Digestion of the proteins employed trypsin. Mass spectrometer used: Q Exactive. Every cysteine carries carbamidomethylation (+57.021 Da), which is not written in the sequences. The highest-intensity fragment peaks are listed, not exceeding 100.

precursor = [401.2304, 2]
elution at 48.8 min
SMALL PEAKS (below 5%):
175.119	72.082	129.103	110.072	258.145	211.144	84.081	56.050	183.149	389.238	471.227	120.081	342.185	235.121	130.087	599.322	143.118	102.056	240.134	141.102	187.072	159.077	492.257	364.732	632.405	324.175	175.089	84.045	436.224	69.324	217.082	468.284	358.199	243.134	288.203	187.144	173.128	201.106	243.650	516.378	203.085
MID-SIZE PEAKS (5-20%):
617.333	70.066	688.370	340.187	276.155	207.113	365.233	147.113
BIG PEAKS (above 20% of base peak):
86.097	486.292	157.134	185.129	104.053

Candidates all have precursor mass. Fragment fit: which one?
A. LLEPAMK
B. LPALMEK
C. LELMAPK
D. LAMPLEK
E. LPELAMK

Which one? D, LAMPLEK. The b and y ion matches total 2 for A, 4 for B, 3 for C, 8 for D and 4 for E.

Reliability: 99%
Peak annotations: 147.113 [y1] | 276.155 [y2] | 389.238 [y3] | 486.292 [y4] | 243.650 [y4++] | 617.333 [y5] | 688.370 [y6] | 185.129 [b2] | 129.103 [y1-H2O] | 130.087 [y1-NH3] | 258.145 [y2-H2O] | 468.284 [y4-H2O] | 599.322 [y5-H2O] | 157.134 [a2] | 175.089 [int AM-CO] | 183.149 [int PL-CO] | 203.085 [int AM] | 211.144 [int PL] | 243.134 [int LE] | 340.187 [int PLE] | 342.185 [int MPL] | 471.227 [int MPLE] | 70.066 [immonium P] | 84.045 [immonium E-H2O] | 84.081 [immonium K-NH3] | 86.097 [immonium L/I] | 102.056 [immonium E] | 104.053 [immonium M]